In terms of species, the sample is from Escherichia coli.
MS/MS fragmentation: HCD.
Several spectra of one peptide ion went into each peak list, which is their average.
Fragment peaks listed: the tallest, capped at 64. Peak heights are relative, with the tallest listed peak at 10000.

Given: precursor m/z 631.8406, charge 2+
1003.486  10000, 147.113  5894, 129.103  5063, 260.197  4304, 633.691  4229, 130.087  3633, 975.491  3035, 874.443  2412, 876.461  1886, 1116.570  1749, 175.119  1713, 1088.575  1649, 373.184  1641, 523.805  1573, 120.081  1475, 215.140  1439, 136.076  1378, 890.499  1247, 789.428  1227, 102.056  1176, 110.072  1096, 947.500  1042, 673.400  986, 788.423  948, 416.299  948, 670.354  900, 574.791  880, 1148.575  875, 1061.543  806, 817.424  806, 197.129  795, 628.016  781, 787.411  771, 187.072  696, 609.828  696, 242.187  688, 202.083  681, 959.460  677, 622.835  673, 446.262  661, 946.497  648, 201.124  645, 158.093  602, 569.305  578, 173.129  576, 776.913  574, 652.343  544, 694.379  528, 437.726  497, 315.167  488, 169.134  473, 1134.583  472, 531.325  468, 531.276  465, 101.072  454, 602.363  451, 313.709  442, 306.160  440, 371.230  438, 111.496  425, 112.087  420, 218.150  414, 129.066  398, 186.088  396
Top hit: TDRPVTFGELK - 0.99
PTMs: none | Monoisotopic mass: 1261.6667 Da | Share of listed intensity explained: 66% | Bonds covered: 8 of 10 | Protein's organism: Escherichia coli | Stretches of unproven order: T1-D2, P4-V5
Interpreted peaks: y1+ (147.113), y2+ (260.197), y4+ (446.262), y6+ (694.379), y8+ (890.499), y9++ (523.805), b3+ (373.184), b5+ (569.305), b6+ (670.354), b7+ (817.424), b8+ (874.443), b8++ (437.726), b9+ (1003.486), b10+ (1116.570), y1-H2O+ (129.103), y1-NH3+ (130.087), y2-H2O+ (242.187), y3-H2O+ (371.230), b6-H2O+ (652.343), a7+ (789.428), a9+ (975.491), a10+ (1088.575), prec-H2O++ (622.835), internal PV-CO (169.134), internal VT-CO (173.129), internal GE (187.072), internal PV (197.129), internal VT (201.124), immonium E (102.056), immonium R-NH3 (112.087), immonium F (120.081)